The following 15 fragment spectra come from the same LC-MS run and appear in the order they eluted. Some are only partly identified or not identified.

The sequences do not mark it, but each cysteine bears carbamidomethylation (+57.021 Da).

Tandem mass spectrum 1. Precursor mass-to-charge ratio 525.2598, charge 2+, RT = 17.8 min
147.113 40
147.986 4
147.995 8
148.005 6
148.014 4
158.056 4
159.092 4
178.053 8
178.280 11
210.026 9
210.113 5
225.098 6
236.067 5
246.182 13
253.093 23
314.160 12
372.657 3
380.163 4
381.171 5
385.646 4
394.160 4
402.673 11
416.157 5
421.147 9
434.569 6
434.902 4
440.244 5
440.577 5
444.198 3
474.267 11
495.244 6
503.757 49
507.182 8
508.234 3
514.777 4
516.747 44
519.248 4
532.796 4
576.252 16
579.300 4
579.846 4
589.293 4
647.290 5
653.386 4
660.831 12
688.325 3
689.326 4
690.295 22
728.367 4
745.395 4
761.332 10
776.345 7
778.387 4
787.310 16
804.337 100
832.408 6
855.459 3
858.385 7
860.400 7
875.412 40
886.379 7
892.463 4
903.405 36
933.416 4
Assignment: [Carbamyl]-NFRDNNVK
Chance of being right: 85%
Fragment ions:
mz,ion
804.337,b6
516.747,p-NH3++
875.412,a7
147.113,y1
903.405,b7
690.295,b5
787.310,b6-NH3
576.252,b4
246.182,y2
402.673,b6++
474.267,y4
776.345,a6
886.379,b7-NH3
589.293,y5
728.367,y6-NH3
394.160,b6-NH3++
892.463,y7
745.395,y6
158.056,b1
444.198,b3-NH3

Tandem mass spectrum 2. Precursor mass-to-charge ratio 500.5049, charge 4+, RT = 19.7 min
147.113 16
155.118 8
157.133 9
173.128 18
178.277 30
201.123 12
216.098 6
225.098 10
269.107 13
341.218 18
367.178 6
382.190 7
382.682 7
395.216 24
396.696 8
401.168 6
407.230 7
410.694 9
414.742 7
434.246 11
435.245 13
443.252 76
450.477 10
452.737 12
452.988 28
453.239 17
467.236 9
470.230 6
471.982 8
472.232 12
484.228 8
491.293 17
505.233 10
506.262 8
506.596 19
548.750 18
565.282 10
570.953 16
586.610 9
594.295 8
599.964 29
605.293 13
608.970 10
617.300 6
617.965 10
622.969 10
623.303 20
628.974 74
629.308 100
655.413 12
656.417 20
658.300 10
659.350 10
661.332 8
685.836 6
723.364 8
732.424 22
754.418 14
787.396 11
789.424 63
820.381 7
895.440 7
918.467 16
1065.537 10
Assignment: LSSHQRSHFEPERPYK picked at isotope +1
Chance of being right: 99%
Fragment ions:
mz,ion
629.308,y15+++ isotope
628.974,y15+++
789.424,y6
599.964,y14+++
395.216,y6++
173.128,a2
147.113,y1
570.953,y13+++
918.467,y7
605.293,b10++
472.232,y15++++ isotope
201.123,b2
787.396,y12++
1065.537,y8
617.965,b15+++
467.236,b8++
723.364,y11++
471.982,y15++++
407.230,y3

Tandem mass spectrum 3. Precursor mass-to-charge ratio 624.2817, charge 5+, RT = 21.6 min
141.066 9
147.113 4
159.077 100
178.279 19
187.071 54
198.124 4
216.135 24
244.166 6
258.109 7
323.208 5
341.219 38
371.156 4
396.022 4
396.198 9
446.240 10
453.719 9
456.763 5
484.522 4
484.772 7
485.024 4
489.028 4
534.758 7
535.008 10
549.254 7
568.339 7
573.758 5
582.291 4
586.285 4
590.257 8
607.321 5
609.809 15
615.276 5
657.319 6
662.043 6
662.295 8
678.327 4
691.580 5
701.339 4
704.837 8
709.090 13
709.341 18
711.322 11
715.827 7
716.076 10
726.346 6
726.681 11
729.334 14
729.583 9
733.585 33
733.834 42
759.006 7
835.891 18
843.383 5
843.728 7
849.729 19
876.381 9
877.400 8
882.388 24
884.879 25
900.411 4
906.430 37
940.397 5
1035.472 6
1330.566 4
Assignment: DAASKPSGEGSFSKPGDGGS[Phospho]PSKPSDHEPPK
Chance of being right: 85%
Fragment ions:
mz,ion
159.077,a2
187.071,b2
341.219,y3
906.430,y8
884.879,y17++
882.388,y26+++
216.135,internal SK
835.891,y17-H3PO4++
609.809,y11++
453.719,y8++
590.257,y17+++
759.006,y22+++
258.109,b3
244.166,y2
657.319,b7
843.383,b9
323.208,y3-H2O
607.321,y5
701.339,y14-H3PO4++
900.411,b10
147.113,y1
198.124,internal SK-H2O
371.156,internal PSGE

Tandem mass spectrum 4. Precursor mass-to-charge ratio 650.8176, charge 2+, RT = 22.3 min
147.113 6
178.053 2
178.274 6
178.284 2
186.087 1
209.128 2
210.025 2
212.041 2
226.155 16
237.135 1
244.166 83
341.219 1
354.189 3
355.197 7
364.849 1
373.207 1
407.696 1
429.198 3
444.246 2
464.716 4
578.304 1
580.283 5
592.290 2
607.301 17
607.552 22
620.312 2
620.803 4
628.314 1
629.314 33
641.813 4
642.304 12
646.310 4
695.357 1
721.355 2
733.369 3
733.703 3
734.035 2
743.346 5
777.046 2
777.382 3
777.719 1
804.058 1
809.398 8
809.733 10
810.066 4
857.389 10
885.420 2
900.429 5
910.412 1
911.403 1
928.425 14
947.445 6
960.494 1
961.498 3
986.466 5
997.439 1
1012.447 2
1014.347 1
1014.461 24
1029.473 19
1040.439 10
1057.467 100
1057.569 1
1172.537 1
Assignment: [Carbamyl]-GPRPEYNAEPK
Chance of being right: 80%
Fragment ions:
mz,ion
1057.467,b9
244.166,y2
1029.473,a9
226.155,y2-H2O
928.425,b8
642.304,p-NH3++
857.389,b7
1040.439,b9-NH3
355.197,y3-H2O
147.113,y1
947.445,y8
580.283,b5
743.346,b6
900.429,a8
464.716,b8++
641.813,p-H2O++
429.198,b7++
354.189,b3
721.355,y6
592.290,y10-NH3++
444.246,y4
186.087,internal NA
373.207,y3
911.403,b8-NH3
910.412,b8-H2O

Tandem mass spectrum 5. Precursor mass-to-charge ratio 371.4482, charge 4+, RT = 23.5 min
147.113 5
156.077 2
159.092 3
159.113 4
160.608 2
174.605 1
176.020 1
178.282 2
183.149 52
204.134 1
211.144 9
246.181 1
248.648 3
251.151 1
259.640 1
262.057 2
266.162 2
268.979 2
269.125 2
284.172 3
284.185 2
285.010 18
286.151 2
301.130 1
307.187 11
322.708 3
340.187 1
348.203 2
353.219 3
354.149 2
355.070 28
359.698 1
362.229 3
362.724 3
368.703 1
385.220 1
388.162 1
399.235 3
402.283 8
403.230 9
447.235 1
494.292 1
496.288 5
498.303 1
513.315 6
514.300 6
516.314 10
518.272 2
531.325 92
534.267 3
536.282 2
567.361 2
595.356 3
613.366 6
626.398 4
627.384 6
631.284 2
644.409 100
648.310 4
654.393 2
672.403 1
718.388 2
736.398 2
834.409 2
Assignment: PLHSTLSVNSYHK
Chance of being right: 99%
Fragment ions:
mz,ion
183.149,a2
211.144,b2
147.113,y1
648.310,y5
534.267,y4
284.172,y2
718.388,b7-H2O
266.162,y2-H2O
631.284,y5-NH3
348.203,b3
834.409,y7
736.398,b7
518.272,b5-H2O
536.282,b5
447.235,y3
368.703,b7++
259.640,b5-H2O++
359.698,b7-H2O++
174.605,b3++

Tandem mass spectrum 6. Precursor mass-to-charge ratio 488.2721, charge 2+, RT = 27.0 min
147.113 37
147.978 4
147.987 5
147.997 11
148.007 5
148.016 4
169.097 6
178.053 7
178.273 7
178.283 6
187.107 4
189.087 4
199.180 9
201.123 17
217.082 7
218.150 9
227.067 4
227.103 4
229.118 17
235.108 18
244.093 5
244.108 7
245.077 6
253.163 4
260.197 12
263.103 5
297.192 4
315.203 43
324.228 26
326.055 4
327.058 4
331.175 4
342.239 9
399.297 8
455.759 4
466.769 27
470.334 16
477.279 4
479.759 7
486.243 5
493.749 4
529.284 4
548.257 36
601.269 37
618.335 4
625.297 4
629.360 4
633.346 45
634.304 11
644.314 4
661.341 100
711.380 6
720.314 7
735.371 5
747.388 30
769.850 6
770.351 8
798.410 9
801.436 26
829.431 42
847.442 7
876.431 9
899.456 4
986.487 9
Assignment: [Carbamyl]-FRSNLPAK
Chance of being right: 80%
Fragment ions:
mz,ion
661.341,b5
633.346,a5
315.203,y3
829.431,b7
147.113,y1
548.257,b4
801.436,a7
201.123,y2-NH3
218.150,y2
479.759,p-NH3++
297.192,y3-H2O
331.175,b5++
644.314,b5-NH3
629.360,y6

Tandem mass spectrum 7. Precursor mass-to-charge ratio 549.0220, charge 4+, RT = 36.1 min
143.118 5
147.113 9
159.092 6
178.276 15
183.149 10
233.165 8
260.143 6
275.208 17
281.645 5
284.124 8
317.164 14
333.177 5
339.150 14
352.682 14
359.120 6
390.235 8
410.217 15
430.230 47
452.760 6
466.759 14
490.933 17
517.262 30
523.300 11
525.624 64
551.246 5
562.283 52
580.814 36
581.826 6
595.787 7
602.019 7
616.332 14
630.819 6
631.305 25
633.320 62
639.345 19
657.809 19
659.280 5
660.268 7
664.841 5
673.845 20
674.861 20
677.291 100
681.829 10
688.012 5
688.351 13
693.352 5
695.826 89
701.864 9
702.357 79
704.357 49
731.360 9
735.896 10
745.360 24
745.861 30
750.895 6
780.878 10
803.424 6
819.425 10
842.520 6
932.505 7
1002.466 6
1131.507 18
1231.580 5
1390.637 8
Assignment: PIWRHEILDADGICSPGEK
Chance of being right: 99%
Fragment ions:
mz,ion
677.291,y6
702.357,b12++
430.230,y4
580.814,b9++
517.262,y5
673.845,b11++
410.217,b6++
339.150,y6++
616.332,b10++
466.759,b7++
523.300,b8++
183.149,a2
819.425,b6
147.113,y1
284.124,internal PGE
660.268,y6-NH3
932.505,b7
159.092,imm(W)
359.120,internal DADG
659.280,y6-H2O
333.177,y3
693.352,b12-H2O++
664.841,b11-H2O++

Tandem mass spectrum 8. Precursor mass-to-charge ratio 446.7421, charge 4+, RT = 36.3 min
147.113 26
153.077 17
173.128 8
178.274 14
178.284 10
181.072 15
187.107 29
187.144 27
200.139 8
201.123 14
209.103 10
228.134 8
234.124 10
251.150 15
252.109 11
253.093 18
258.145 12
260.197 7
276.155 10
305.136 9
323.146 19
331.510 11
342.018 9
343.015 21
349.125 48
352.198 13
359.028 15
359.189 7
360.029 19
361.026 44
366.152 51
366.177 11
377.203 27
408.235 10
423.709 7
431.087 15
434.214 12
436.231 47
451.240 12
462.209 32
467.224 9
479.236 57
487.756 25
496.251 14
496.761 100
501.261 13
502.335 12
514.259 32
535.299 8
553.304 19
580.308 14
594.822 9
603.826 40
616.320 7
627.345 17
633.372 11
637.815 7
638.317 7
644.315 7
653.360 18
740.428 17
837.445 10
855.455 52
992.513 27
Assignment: [Carbamyl]-HANIVTLHDIIHTEK
Chance of being right: 90%
Fragment ions:
mz,ion
496.761,y8++
479.236,b4
855.455,y7
366.152,b3
349.125,b3-NH3
603.826,y10++
514.259,y4
462.209,b4-NH3
992.513,y8
377.203,y3
147.113,y1
487.756,y8-H2O++
553.304,y9++
253.093,internal HD
653.360,y11++
153.077,a1
627.345,y5
740.428,y6
181.072,b1
251.150,internal LH
496.251,y4-H2O
201.123,internal VT
352.198,internal TLH
451.240,a4
258.145,y2-H2O
366.177,internal LHD
331.510,y8+++
252.109,b2
837.445,y7-H2O
276.155,y2
467.224,internal TLHD
594.822,y10-H2O++
173.128,internal VT-CO
535.299,y14+++
200.139,internal NI-CO
228.134,internal NI
359.189,y3-H2O

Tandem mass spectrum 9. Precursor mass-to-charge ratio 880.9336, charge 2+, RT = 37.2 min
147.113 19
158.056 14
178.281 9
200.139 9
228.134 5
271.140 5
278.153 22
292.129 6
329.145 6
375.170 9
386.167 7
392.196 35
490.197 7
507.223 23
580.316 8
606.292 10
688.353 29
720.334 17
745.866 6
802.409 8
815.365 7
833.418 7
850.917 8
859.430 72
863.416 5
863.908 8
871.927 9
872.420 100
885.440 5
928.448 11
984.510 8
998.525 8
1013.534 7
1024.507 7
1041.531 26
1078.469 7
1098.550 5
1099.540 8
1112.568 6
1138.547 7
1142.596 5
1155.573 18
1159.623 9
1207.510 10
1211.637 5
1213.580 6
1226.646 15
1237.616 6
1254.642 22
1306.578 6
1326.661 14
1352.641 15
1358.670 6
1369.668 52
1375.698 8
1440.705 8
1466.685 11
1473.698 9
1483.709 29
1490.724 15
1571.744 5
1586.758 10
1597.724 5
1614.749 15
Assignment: [Carbamyl]-NIDSEGRILNVDNMK
Chance of being right: 80%
Fragment ions:
mz,ion
872.420,p-NH3++
1369.668,b12
392.196,y3
1483.709,b13
688.353,y12++
1041.531,b9
507.223,y4
278.153,y2
1254.642,b11
147.113,y1
1155.573,b10
720.334,y6
1490.724,y13
1226.646,a11
1352.641,b12-NH3
1614.749,b14
158.056,b1
1466.685,b13-NH3
928.448,b8
1586.758,a14
606.292,y5
200.139,internal LN-CO
871.927,p-H2O++
1473.698,y13-NH3
375.170,y3-NH3
1159.623,y10
1375.698,y12
580.316,y10++
802.409,y14++
815.365,b7
833.418,y7
490.197,y4-NH3
1138.547,b10-NH3
1024.507,b9-NH3
386.167,b3
1013.534,a9
1358.670,y12-NH3
1237.616,b11-NH3
745.866,y13++
329.145,internal NVD
1597.724,b14-NH3
271.140,b2
228.134,internal LN
1142.596,y10-NH3

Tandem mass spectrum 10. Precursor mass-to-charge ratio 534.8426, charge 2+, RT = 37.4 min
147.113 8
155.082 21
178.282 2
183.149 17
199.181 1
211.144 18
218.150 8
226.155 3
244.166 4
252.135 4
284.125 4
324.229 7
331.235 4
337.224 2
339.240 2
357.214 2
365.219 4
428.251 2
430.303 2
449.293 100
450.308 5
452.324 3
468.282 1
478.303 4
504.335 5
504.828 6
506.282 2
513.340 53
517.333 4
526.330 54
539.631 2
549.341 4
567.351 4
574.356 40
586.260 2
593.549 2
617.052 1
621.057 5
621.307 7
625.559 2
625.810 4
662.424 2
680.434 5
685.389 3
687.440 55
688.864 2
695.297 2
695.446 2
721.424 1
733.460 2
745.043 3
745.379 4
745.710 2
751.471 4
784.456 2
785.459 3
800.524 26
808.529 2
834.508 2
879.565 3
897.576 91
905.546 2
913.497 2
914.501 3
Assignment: [Carbamyl]-KPLIGTVVAK
Chance of being right: 90%
Fragment ions:
mz,ion
449.293,y9++
897.576,y9
687.440,y7
526.330,p-NH3++
574.356,y6
800.524,y8
211.144,internal PL
183.149,internal PL-CO
147.113,y1
218.150,y2
324.229,internal PLI
478.303,b4-NH3
365.219,b3-NH3
252.135,b2-NH3
517.333,y5
879.565,y9-H2O
357.214,internal GTVV
834.508,b8-NH3
905.546,b9-NH3

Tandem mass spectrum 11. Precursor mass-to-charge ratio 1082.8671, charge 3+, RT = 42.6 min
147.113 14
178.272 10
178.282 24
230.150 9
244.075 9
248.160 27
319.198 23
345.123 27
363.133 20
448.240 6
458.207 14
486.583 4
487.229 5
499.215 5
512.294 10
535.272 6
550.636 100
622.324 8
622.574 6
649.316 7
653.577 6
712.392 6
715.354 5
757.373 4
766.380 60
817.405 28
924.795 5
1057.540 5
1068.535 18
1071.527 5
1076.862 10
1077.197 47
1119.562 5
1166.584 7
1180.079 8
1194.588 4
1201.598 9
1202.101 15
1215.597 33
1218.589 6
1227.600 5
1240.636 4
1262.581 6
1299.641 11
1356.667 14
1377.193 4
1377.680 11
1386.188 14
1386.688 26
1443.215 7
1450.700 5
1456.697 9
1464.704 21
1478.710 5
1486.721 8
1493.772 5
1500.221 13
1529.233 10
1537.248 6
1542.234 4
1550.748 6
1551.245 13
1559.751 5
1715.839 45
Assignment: [Carbamyl]-SMTLPSYRPAPLVSGDLRENMAPANSEATK
Chance of being right: 40%
Fragment ions:
mz,ion
766.380,y14++
1077.197,p-NH3+++
1715.839,b16
1215.597,b22++
817.405,y8
345.123,b3-H2O
248.160,y2
1386.688,y26++ isotope
319.198,y3
1464.704,b27++
363.133,b3
458.207,b4-H2O
147.113,y1
1356.667,b25++
1386.188,y26++
1500.221,b28++
1551.245,b29++ isotope
1377.680,y26-NH3++
1299.641,b24++
1076.862,p-H2O+++
230.150,y2-H2O
244.075,b2-H2O
1180.079,b21++
649.316,y6
535.272,y5
448.240,y4
1550.748,b29++
499.215,internal PANSE
1057.540,b19++
757.373,y14-H2O++
1542.234,b29-NH3++
1377.193,y26-H2O++

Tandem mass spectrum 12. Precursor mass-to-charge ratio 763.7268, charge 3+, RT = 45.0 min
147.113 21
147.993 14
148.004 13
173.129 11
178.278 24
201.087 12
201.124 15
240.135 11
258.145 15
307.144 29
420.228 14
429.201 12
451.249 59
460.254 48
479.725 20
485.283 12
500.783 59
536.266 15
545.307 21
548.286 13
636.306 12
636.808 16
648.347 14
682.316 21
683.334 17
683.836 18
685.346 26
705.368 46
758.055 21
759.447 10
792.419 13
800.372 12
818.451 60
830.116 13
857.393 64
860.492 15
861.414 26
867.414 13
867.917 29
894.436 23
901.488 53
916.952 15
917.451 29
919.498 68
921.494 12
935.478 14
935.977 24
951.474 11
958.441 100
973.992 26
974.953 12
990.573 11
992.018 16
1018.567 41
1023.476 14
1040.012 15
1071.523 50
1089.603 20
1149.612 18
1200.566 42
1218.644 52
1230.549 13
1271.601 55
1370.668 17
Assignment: [Carbamyl]-RLATYGITVAELTGDHQLCK
Chance of being right: 55%
Fragment ions:
mz,ion
958.441,y8
919.498,b8
857.393,y7
818.451,b7
500.783,b9-H2O++
451.249,b8-H2O++
1271.601,y11
901.488,b8-H2O
1218.644,b11
1071.523,y9
460.254,b8++
705.368,b6
1200.566,y10
1018.567,b9
307.144,y2
685.346,y5
935.977,b17++ isotope
894.436,y16-NH3++
545.307,b10++
758.055,p-NH3+++
147.113,y1
479.725,y8++
1089.603,b10
1370.668,y12
992.018,b18++
636.808,y11++ isotope
201.124,internal TV
536.266,y9++
648.347,b5
420.228,y3
935.478,b17++
548.286,y4
636.306,y11++
429.201,y7++
485.283,b4
800.372,y6
201.087,internal AE
173.129,internal TV-CO
990.573,a9

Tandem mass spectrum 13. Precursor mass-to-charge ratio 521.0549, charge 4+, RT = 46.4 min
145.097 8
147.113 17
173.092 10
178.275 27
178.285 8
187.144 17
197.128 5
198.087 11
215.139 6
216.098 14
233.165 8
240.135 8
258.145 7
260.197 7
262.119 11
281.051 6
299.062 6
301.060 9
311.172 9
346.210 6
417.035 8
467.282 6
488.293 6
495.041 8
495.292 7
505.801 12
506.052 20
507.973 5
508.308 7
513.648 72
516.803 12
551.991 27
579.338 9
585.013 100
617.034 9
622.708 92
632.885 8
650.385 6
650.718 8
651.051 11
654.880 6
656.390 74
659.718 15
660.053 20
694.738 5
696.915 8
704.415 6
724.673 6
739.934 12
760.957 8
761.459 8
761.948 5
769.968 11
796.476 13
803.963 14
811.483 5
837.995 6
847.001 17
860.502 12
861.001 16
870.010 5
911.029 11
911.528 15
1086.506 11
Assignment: [Carbamyl]-ATLVDHGIRRLTFLVAQK
Chance of being right: 35%
Fragment ions:
mz,ion
585.013,y15+++
622.708,y16+++
656.390,y17+++
513.648,y13+++
551.991,y14+++
147.113,y1
187.144,internal TL-CO
216.098,b2
516.803,p-NH3++++
198.087,b2-H2O
769.968,y13++
579.338,b15+++
311.172,b3-H2O
761.459,y13-NH3++
760.957,y13-H2O++
258.145,y2-NH3
346.210,y3
215.139,internal TL
467.282,y16++++
197.128,internal TL-H2O

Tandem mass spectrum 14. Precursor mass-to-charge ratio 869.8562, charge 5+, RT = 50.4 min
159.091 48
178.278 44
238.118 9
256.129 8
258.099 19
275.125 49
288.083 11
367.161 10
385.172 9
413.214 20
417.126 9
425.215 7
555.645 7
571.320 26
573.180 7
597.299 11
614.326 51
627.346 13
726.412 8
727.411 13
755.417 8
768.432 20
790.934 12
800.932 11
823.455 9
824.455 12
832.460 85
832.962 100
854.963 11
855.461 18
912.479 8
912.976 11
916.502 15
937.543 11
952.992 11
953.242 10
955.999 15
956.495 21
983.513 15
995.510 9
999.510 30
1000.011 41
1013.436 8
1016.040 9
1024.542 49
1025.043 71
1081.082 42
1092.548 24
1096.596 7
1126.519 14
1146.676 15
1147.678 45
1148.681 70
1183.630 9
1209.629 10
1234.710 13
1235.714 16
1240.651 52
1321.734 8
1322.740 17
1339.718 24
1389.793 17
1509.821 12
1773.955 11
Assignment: HHPNALNLQLRQLQPASELWSSDGAAGLVGSLQEVTIHEK picked at isotope +1
Chance of being right: 99%
Fragment ions:
mz,ion
832.962,b14++ isotope
832.460,b14++
1025.043,b18++ isotope
1240.651,y11
1024.542,b18++
275.125,b2
159.091,imm(W)
1081.082,b19++
1000.011,y20++ isotope
999.510,y20++
1339.718,y12
1092.548,y21++
956.495,y19++ isotope
768.432,b13++
413.214,y3
855.461,y7
983.513,y8
916.502,b16++
955.999,y19++
727.411,y6 isotope
627.346,y5
790.934,y15++
1509.821,y14
854.963,y17++
912.976,y18++ isotope
823.455,b14-H2O++
385.172,internal PASE
1183.630,y10
238.118,internal PAS-H2O
755.417,y14++
726.412,y6
256.129,internal PAS
912.479,y18++
1096.596,y9

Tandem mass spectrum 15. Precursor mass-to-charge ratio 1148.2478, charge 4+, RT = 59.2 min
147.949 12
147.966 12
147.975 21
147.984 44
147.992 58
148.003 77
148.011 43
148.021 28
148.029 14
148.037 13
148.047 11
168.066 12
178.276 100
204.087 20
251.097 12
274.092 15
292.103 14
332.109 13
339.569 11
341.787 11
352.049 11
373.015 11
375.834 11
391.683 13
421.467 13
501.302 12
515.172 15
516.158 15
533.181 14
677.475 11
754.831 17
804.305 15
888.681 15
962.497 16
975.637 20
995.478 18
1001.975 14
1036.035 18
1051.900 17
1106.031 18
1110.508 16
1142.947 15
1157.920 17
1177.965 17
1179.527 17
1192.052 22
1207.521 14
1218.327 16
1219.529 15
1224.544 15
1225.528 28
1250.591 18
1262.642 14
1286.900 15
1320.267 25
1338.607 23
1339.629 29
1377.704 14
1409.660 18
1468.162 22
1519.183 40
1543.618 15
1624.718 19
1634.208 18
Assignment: NSDDTVTWDEYNIQMYDRVIDFDEN[Deamidated]TALDDAEEESFRK
Chance of being right: 25%
Not ruled out: NSDDTVTWDEYNIQ[Deamidated]MYDRVIDFDENTALDDAEEESFRK (confidence 5%)
Fragment ions, taking the likeliest candidate:
mz,ion
1519.183,y25++
1225.528,y10
1320.267,y32+++
1338.607,y11
1409.660,y12
995.478,y8
1250.591,y21++
1110.508,y9
515.172,b5-H2O
1224.544,y30+++
516.158,b5-NH3
1207.521,y10-H2O
533.181,b5

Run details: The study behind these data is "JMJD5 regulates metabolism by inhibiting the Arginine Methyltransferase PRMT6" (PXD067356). The study covers Homo sapiens and Mus musculus. Experimental condition: genotype: JMJD5 wild type. Protease: trypsin. Mass spectrometer Orbitrap Fusion Lumos, fragmentation HCD.